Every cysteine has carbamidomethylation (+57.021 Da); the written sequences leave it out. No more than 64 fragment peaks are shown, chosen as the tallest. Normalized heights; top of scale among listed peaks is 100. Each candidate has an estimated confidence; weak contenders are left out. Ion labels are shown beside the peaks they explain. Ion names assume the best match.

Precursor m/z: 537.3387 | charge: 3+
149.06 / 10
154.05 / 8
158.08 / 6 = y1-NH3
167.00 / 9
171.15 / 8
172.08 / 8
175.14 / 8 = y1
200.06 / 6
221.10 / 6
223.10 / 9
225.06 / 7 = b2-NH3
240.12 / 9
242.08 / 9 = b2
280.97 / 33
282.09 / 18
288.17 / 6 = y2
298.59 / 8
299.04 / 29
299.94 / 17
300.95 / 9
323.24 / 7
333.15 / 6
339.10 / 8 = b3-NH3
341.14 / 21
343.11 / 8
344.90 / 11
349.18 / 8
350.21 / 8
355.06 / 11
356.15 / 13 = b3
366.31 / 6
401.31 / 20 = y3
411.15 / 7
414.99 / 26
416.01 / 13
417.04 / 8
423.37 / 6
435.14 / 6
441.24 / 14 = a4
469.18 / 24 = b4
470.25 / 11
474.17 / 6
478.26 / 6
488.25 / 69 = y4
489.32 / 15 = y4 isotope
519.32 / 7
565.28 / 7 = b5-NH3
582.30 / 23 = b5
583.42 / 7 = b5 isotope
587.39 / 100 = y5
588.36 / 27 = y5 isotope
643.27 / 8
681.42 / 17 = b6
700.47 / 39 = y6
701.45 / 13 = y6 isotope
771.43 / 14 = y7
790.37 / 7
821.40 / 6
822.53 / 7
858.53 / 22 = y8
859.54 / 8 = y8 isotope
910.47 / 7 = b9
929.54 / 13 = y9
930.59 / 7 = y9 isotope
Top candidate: LQNILVASAIVSILR
Confidence in the match: 0.99
Error: +1.0 ppm
Intensity explained: 56%
Cleavages seen: 13 of 14
Source protein: DUF3086 domain-containing protein (Tery_3051, Q10ZX5)
Organism: Trichodesmium erythraeum

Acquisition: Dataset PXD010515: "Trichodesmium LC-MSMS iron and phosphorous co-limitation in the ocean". Taxon: Trichodesmium erythraeum IMS101. The sample: strain: IMS101. Proteins were subjected to digestion with trypsin. The spectra were recorded on Orbitrap Fusion. Fragment m/z values are accurate only to about 0.5.